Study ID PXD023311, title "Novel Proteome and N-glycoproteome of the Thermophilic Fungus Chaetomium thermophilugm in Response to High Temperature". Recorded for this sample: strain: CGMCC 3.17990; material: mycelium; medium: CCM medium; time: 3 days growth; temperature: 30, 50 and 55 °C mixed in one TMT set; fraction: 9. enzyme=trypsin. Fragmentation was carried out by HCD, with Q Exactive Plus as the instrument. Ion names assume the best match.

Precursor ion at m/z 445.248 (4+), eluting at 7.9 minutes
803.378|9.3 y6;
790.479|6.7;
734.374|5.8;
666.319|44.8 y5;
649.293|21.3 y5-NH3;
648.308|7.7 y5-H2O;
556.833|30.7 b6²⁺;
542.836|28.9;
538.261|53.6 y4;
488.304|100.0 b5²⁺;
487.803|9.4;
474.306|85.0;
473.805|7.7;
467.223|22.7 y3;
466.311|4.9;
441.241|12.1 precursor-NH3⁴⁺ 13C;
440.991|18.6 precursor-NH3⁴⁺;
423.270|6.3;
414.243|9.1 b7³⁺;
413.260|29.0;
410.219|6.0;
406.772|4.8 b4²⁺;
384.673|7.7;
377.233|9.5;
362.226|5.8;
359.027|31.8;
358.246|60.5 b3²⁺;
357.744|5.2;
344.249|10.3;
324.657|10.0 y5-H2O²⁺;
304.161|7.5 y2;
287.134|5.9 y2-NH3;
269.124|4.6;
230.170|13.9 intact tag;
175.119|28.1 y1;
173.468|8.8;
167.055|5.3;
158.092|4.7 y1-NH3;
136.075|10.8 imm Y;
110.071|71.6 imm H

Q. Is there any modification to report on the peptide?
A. Yes, this peptide has a TMT 6/10/11-plex tag on the N-terminus and a TMT 6/10/11-plex tag on K3.

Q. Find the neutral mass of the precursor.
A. 1776.963 Da, where the mass equals 4 times (m/z − 1.00728).

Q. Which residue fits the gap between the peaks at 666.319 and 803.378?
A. Measured gap 137.059 versus residue mass 137.059: a match to histidine (H).

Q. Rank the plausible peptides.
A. (+229.16)-GAK(+229.16)PYHQAYER, confident, 99%

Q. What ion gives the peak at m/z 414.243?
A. The ion b7³⁺ gives the peak at m/z 414.243; it corresponds to the first 7 residues (GAKPYHQ), charge 3+.

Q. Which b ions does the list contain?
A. b3, b4, b5, b6 and b7.

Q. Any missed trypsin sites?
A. No missed sites.